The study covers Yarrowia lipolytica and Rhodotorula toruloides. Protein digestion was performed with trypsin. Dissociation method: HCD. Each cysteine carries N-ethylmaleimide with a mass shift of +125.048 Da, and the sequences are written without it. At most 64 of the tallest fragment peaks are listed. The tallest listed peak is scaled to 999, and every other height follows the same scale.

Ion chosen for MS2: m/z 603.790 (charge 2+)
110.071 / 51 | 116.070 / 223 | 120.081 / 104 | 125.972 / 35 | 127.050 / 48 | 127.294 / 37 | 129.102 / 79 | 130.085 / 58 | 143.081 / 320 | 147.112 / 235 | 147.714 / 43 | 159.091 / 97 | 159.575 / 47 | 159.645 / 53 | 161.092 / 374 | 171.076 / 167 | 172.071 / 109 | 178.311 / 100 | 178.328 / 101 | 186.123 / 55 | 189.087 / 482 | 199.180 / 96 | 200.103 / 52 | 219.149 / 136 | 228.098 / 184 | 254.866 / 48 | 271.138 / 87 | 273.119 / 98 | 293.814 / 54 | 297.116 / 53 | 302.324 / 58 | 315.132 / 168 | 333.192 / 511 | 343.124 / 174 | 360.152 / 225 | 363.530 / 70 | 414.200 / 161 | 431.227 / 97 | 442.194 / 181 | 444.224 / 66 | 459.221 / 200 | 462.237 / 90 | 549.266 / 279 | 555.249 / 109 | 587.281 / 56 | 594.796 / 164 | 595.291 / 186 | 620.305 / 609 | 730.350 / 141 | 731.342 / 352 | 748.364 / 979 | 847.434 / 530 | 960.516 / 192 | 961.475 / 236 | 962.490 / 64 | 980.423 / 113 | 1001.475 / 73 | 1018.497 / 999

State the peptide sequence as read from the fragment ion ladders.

The precursor at m/z 603.790 with charge 2+ has a neutral mass of 1205.565 Da.

Start at 19.018 (water plus a proton) and follow the y series from the C-terminus:
y1 147.112: +128.094 = K
y2 333.192: +186.080 = W
y3 462.237: +129.045 = E
y4 549.266: +87.029 = S
y5 620.305: +71.039 = A
y6 748.364: +128.059 = Q
y7 847.434: +99.070 = V
y8 961.475: +114.041 = N
y9 1018.497: +57.022 = G
The gap from the last y ion to the whole peptide (MH+) is 188.08, which corresponds to a gap that could be G + M, or S + T

b series (read from the N-terminus; start 1.007, a proton):
b2 189.087: +188.080 = a gap that could be G + M, or S + T
b4 360.152: +171.065 = a gap that could be G + N
b5 459.221: +99.069 = V
b6 587.281: +128.060 = Q

Together the steps give (188.080 Da)GNVQASEWK, with each open stretch written as its mass.

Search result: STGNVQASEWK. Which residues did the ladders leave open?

188.080 Da is ST, whose residues add up to 188.080.
The peptide's calculated mass is 1205.568 Da.

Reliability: 0.99
Ions assigned: 147.112 [y1 +K], 333.192 [y2 +W], 462.237 [y3 +E], 549.266 [y4 +S], 620.305 [y5 +A], 748.364 [y6 +Q], 847.434 [y7 +V], 961.475 [y8 +N], 1018.497 [y9 +G], 189.087 [b2 +ST], 360.152 [b4 +GN], 459.221 [b5 +V], 587.281 [b6 +Q], 129.102 [y1-H2O], 130.085 [y1-NH3], 444.224 [y3-H2O], 730.350 [y6-H2O], 731.342 [y6-NH3], 1001.475 [y9-NH3], 171.076 [b2-H2O], 228.098 [b3-H2O], 343.124 [b4-NH3], 442.194 [b5-NH3], 161.092 [a2], 431.227 [a5], 172.071 [int GN], 200.103 [int QA], 273.119 [int TGN], 159.091 [W immonium]